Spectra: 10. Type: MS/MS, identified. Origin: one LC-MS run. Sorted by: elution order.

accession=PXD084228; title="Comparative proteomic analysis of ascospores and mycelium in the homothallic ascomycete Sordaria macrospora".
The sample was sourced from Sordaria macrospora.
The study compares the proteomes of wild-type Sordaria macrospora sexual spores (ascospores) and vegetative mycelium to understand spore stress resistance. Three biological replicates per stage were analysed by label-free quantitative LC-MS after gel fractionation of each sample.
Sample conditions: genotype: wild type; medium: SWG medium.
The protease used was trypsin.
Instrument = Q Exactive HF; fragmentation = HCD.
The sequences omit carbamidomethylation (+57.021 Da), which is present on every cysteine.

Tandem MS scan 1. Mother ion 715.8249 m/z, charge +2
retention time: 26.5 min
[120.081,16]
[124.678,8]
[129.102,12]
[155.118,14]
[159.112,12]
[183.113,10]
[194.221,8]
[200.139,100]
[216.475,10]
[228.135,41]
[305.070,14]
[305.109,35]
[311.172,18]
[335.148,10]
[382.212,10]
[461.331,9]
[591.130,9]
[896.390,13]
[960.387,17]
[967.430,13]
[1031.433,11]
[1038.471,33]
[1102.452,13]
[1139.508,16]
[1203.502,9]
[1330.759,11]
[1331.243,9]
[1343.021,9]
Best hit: NLTAATM[+15.9949]ETFCR [90%]
Formula: C58H95N17O21S2
Mass error: +1.6 ppm
Bond coverage: 5 of 11
Fragment annotation: a_2 (200.139), b_2 (228.135), b_3-18 (311.172), y_7 (960.387), immonium F (120.081), y_10-64 (1139.508), y_9 (1102.452), y_8-64 (967.430), y_7-64 (896.390), y_8 (1031.433), y_2 (335.148), b_4-18 (382.212), y_10 (1203.502)

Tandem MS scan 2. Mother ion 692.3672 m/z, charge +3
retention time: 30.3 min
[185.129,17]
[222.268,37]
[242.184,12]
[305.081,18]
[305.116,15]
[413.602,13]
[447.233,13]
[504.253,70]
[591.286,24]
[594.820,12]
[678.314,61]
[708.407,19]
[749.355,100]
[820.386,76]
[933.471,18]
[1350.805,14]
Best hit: LKELDAAQTTALAASSGAGSGR [90%]
Formula: C85H147N27O33
Mass error: +6.9 ppm
Bond coverage: 8 of 21
Fragment annotation: y_9 (749.355), y_10 (820.386), y_6 (504.253), y_8 (678.314), y_7 (591.286), y_11 (933.471), int AL (185.129), y_5 (447.233), b_2 (242.184)

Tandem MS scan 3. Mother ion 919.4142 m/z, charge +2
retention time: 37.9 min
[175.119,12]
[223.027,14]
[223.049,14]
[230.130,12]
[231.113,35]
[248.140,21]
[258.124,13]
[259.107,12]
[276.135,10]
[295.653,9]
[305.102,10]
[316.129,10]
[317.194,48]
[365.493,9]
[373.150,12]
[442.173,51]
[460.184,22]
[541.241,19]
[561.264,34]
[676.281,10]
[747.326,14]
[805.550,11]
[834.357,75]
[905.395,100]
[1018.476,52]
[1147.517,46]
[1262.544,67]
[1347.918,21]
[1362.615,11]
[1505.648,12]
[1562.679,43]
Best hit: QFGGSVDEIASADEDAAR [99%]
Formula: C75H116N22O32
Mass error: +0.7 ppm
Bond coverage: 12 of 17
Fragment annotation: y_9 (905.395), y_8 (834.357), y_12 (1262.544), y_10 (1018.476), y_3 (317.194), y_11 (1147.517), y_16 (1562.679), y_5 (561.264), b_5-17 (460.184), a_2 (248.140), y_7 (747.326), b_2-18 (258.124), y_15 (1505.648), b_4-17 (373.150), y_1 (175.119), b_2-17 (259.107), b_3-17 (316.129), b_2 (276.135), y_6 (676.281)

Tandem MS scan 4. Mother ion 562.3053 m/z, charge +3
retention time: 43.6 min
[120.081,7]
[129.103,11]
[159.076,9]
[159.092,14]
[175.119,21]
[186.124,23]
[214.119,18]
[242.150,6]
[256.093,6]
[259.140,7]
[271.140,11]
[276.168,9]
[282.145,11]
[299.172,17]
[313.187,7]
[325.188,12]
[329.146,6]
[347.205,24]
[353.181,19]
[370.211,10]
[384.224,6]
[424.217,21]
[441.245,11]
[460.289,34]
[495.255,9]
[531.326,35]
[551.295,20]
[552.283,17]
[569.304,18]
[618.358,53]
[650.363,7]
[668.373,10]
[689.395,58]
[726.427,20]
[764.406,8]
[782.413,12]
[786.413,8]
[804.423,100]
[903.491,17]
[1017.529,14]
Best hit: QGLAAAGVNVDASALATR [99%]
Formula: C70H121N23O25
Mass error: +2.2 ppm
Bond coverage: 14 of 17
Fragment annotation: y_8 (804.423), y_7 (689.395), y_6 (618.358), y_5 (531.326), y_4 (460.289), y_3 (347.205), int VN-28 (186.124), y_1 (175.119), b_5-17 (424.217), b_7-18 (551.295), b_4-17 (353.181), int VN (214.119), b_7 (569.304), b_3 (299.172), b_7-17 (552.283), y_9 (903.491), y_10 (1017.529), b_9 (782.413), int GVN (271.140), b_5 (441.245), b_3-17 (282.145), b_4 (370.211), b_8 (668.373), int AS (159.076), b_6-17 (495.255), y_2 (276.168), b_9-18 (764.406), y_8-18 (786.413), int VNV (313.187), y_2-17 (259.140), b_8-18 (650.363), int GLA (242.150), int NVD (329.146)

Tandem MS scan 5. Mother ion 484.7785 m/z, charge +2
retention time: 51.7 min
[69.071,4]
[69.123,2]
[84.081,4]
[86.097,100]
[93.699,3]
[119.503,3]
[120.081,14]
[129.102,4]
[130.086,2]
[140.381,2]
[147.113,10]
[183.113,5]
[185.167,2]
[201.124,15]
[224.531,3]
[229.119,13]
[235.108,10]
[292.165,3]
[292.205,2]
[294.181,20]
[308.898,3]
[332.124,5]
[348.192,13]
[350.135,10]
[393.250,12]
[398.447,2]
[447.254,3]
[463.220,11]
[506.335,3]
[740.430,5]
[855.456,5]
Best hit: IDSFIVFK [99%]
Formula: C48H73N9O12
Mass error: +4.7 ppm
Bond coverage: 6 of 7
Fragment annotation: immonium L/I (86.097), y_2 (294.181), a_2 (201.124), immonium F (120.081), int SFI (348.192), b_2 (229.119), y_3 (393.250), b_4 (463.220), int SF (235.108), y_1 (147.113), int DSF (350.135), y_7 (855.456), int DSF-18 (332.124), y_6 (740.430), immonium K-17 (84.081), y_1-18 (129.102), y_4 (506.335), y_1-17 (130.086)

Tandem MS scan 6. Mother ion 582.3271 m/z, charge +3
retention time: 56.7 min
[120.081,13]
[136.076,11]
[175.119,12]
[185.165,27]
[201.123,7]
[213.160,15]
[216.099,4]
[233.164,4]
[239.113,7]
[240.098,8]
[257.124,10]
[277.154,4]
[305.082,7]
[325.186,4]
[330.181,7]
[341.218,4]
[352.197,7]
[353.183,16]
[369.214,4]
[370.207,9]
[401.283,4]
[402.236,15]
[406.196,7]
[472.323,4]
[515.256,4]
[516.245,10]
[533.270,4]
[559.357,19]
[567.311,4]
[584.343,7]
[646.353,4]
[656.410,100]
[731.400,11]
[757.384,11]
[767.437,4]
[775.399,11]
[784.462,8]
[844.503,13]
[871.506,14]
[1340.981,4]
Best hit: QQIYLEVSQPSALLR [99%]
Formula: C78H129N21O24
Mass error: +4.3 ppm
Bond coverage: 12 of 14
Fragment annotation: y_6 (656.410), y_5 (559.357), b_3-17 (353.183), y_8 (871.506), y_1 (175.119), b_6 (775.399), b_6-18 (757.384), immonium Y (136.076), b_4-17 (516.245), b_2 (257.124), b_3 (370.207), y_7 (784.462), b_2-17 (240.098), b_3-18 (352.197), b_2-18 (239.113), int YLE (406.196), int IY (277.154), b_4-18 (515.256), y_4 (472.323), b_4 (533.270), b_5 (646.353), y_7-17 (767.437), int SQ (216.099), y_3 (401.283), int PSAL (369.214)

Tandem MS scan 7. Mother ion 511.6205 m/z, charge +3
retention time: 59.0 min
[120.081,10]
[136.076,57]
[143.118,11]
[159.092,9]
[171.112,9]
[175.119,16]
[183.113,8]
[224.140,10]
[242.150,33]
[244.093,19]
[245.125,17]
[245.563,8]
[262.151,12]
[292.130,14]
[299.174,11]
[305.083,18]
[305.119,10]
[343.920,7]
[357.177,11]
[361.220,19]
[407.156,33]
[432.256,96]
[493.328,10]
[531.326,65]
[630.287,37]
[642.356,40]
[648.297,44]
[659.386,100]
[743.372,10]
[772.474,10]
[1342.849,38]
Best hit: QIYQDIIQVAVSR [99%]
Formula: C68H113N19O21
Mass error: +2.5 ppm
Bond coverage: 9 of 12
Fragment annotation: y_6 (659.386), y_4 (432.256), y_5 (531.326), immonium Y (136.076), b_5 (648.297), y_6-17 (642.356), b_5-18 (630.287), b_2 (242.150), int YQD (407.156), y_3 (361.220), int QD (244.093), y_2-17 (245.125), y_1 (175.119), int YQ (292.130), y_2 (262.151), int VA-28 (143.118), int QVA (299.174), int QDI (357.177), b_2-18 (224.140), y_7 (772.474), b_6-18 (743.372), int VA (171.112)

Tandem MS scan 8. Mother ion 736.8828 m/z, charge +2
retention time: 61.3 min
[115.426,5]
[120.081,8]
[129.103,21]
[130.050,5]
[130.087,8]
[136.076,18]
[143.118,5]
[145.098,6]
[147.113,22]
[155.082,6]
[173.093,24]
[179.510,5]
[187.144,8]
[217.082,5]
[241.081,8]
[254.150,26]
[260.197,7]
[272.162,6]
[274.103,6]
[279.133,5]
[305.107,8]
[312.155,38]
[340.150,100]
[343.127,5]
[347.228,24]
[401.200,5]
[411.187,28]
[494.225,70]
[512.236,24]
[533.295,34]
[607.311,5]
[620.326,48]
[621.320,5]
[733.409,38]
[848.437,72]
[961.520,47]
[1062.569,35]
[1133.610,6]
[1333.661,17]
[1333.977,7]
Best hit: [-17.0265]-QEVATLDLSGESIK [99%]
Formula: C63H105N15O25
Mass error: +7.1 ppm
Bond coverage: 11 of 13
Fragment annotation: b_3 (340.150), y_8 (848.437), b_5-18 (494.225), y_6 (620.326), y_9 (961.520), y_7 (733.409), a_3 (312.155), y_10 (1062.569), y_5 (533.295), b_4 (411.187), int VAT-18 (254.150), int AT (173.093), y_3 (347.228), b_5 (512.236), y_1 (147.113), y_1-18 (129.103), y_1-17 (130.087), b_2 (241.081), y_2 (260.197), int AT-28 (145.098), int SGE (274.103), y_11 (1133.610), int VAT (272.162), int AT-18 (155.082), int EVAT (401.200), b_6-18 (607.311), int ES (217.082)

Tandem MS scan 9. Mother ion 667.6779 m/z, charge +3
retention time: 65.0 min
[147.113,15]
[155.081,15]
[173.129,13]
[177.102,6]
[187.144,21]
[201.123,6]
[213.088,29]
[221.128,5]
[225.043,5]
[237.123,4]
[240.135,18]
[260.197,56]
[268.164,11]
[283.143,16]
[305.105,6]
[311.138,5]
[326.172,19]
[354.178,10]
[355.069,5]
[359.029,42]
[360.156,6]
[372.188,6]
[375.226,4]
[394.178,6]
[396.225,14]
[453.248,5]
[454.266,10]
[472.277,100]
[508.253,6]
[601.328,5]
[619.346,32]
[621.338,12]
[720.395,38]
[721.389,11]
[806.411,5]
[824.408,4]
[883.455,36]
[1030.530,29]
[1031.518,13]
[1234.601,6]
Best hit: EKNPGLQGFFYTFPDLK [99%]
Formula: C96H137N21O26
Mass error: +3.7 ppm
Bond coverage: 9 of 16
Fragment annotation: y_4 (472.277), y_2 (260.197), y_6 (720.395), y_7 (883.455), y_5 (619.346), y_8 (1030.530), int PD (213.088), int PDL (326.172), b_2-18 (240.135), int FY-28 (283.143), y_1 (147.113), int PG (155.081), int PGLQ (396.225), b_6-18 (621.338), int PGL (268.164), y_4-18 (454.266), b_3-18 (354.178), int FPD (360.156), b_5-18 (508.253), b_3 (372.188), int PGLQG (453.248), y_5-18 (601.328), int FY (311.138), b_8-18 (806.411), y_3 (375.226)

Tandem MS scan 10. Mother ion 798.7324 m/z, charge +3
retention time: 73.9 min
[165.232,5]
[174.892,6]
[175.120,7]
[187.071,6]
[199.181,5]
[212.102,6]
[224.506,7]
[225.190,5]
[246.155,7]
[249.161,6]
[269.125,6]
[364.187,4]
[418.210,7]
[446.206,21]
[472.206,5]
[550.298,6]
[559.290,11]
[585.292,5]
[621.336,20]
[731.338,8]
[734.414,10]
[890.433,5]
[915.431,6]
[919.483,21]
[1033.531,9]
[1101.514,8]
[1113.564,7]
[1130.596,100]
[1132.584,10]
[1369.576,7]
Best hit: AAM[+15.9949]GVIGDLADAYPNGQLAEVFR [99%]
Formula: C105H164N28O34S
Mass error: +2.8 ppm
Bond coverage: 10 of 22
Fragment annotation: y_10 (1130.596), b_5 (446.206), y_5 (621.336), b_6 (559.290), y_6 (734.414), y_9 (1033.531), b_8 (731.338), b_12 (1101.514), y_1 (175.120), y_10-17 (1113.564), a_5 (418.210), int PN (212.102), int AD (187.071), y_4 (550.298), int PNG (269.125)